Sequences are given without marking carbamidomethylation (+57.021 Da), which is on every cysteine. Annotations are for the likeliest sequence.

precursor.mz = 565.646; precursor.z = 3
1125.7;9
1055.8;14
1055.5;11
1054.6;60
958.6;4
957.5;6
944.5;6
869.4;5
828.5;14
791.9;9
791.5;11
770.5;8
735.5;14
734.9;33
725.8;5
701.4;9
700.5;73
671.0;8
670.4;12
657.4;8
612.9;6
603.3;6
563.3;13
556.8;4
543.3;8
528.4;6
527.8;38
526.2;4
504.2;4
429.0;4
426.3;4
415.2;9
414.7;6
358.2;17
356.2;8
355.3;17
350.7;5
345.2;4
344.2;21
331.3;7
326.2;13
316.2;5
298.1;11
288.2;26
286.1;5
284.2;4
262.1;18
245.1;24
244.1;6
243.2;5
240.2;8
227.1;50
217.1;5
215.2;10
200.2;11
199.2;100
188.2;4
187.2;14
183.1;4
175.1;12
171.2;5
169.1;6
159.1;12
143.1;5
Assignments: 175.1 y(1); 199.2 a(2); 227.1 b(2); 288.2 y(2); 415.2 y(7)++; 504.2 y(4); 527.8 y(9)++; 563.3 y(10)++; 603.3 y(5); 612.9 y(11)++; 670.4 y(12)++; 700.5 y(6); 701.4 y(6) isotope; 734.9 y(13)++; 791.5 y(14)++; 828.5 y(7); 957.5 y(8); 958.6 y(8) isotope; 1054.6 y(9); 1055.5 y(9) isotope; 1125.7 y(10)
First choice: LLEDVAPEKPVSEIR 99%
Modified residues: none; Matched intensity: 58%; Bonds covered: 13 of 14; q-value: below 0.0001; Species: Prymnesium parvum; Precursor neutral mass: 1693.916 Da; Order not shown by the fragments: S12-E13

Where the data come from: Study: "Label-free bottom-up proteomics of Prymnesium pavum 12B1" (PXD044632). Taxon: Prymnesium parvum. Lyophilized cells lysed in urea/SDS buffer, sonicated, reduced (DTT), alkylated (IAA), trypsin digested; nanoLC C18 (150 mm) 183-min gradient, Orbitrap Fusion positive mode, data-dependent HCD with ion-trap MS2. Proteins were cut into peptides with trypsin. The instrument in this experiment was Orbitrap Fusion; ions were fragmented by HCD. MS2 resolution: low (0.5 m/z tolerance).